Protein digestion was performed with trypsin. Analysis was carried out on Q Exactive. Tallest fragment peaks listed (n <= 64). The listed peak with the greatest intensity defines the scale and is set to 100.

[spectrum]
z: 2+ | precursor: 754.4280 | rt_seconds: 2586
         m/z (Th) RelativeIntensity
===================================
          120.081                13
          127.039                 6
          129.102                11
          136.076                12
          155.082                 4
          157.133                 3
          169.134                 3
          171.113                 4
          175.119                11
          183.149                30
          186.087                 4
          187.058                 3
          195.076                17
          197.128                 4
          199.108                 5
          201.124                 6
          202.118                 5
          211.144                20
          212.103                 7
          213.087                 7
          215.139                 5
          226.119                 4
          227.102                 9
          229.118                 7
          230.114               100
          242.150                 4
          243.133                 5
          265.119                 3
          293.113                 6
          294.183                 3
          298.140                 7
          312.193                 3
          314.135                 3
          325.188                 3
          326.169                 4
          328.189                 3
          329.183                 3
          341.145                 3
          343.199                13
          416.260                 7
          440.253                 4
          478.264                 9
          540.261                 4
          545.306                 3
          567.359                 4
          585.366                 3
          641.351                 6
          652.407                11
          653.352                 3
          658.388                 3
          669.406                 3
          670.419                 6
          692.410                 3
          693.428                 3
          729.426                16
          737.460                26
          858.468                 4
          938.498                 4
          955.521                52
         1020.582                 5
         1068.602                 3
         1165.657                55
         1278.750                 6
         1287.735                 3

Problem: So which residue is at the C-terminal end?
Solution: Arginine, symbol R.

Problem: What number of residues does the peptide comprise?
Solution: 13 residues in total.

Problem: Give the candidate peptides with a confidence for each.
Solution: {"TQLPIPEALELQR": "almost certain"}

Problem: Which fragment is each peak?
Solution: 175.119 (y1), 183.149 (internal-LP-CO), 199.108 (internal-PE-CO), 202.118 (a2), 211.144 (internal-LP), 212.103 (b2-H2O), 213.087 (b2-NH3), 215.139 (internal-LE-CO), 227.102 (internal-PE), 230.114 (b2), 242.150 (internal-QL), 243.133 (internal-LE), 298.140 (internal-PEA), 325.188 (b3-H2O), 326.169 (b3-NH3), 343.199 (b3), 416.260 (y3), 440.253 (b4), 478.264 (y8(2+)), 545.306 (y4), 653.352 (internal-PEALEL), 658.388 (y5), 729.426 (y6), 858.468 (y7), 938.498 (y8-NH3), 955.521 (y8), 1068.602 (y9), 1165.657 (y10), 1278.750 (y11)

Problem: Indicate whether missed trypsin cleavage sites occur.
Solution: No missed cleavages.

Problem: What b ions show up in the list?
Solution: b2, b3 and b4.

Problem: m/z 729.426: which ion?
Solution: Ion: y6. m/z: 729.426. Corresponds to the last 6 residues (ALELQR), charge 1+.